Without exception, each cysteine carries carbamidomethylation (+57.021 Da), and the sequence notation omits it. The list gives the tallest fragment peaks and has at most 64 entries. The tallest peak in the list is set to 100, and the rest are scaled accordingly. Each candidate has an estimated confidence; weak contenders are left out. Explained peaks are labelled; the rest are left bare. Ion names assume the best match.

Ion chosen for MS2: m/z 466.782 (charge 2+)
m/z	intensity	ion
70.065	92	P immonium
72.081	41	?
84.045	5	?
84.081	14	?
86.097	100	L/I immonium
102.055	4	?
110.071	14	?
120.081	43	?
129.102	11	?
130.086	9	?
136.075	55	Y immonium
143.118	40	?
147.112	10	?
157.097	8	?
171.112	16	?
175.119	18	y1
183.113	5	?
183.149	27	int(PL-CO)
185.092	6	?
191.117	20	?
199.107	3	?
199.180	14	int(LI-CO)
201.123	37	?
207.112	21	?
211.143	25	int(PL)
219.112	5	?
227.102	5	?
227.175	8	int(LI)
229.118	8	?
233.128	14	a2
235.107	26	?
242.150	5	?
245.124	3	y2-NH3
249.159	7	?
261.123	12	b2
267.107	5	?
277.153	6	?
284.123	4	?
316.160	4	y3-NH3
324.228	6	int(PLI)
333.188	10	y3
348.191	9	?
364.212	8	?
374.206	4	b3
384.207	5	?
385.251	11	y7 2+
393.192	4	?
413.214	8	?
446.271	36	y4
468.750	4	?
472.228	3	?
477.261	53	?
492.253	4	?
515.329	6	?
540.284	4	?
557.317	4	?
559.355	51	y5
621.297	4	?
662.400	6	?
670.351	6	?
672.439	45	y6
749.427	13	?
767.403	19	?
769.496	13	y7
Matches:
- YPLIIASR - 99%
Molecular formula: C44H73N11O11
Calculated monoisotopic mass: 931.5491 Da
Intensity explained: 50%
Bonds covered: 6 of 7
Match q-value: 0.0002
Order not shown by the fragments: A6-S7

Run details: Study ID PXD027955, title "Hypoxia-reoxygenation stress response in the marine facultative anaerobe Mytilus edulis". The sample analysed here came from Mytilus edulis. The sample: material: digestive gland mitochondria; extract: phosphoprotein enrichment; treatment: hypoxia-reoxygenation (10 min anoxia, 15 min reoxygenation). Digested with trypsin. Instrument of acquisition: Q Exactive.